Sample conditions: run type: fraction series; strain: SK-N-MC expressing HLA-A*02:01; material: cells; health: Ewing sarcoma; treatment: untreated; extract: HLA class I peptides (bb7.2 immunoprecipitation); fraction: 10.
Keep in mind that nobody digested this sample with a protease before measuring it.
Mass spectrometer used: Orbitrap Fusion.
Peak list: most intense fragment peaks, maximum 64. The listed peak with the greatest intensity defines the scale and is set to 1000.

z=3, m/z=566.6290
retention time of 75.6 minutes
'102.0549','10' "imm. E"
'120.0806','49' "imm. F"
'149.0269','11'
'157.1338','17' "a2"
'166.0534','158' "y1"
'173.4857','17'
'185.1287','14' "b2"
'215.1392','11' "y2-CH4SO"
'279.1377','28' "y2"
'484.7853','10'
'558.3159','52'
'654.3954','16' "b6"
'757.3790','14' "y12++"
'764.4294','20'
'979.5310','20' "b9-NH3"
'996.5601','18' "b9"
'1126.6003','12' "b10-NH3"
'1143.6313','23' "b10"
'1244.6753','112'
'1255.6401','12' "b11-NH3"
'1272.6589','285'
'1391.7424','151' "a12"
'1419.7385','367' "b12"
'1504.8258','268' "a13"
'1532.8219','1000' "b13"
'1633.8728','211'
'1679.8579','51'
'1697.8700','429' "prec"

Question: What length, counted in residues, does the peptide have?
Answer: 14 residues in total.

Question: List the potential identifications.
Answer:
1. ALARLEGREFEFLM[Oxidation]	confident

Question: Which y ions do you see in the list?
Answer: y1, y2 and y12.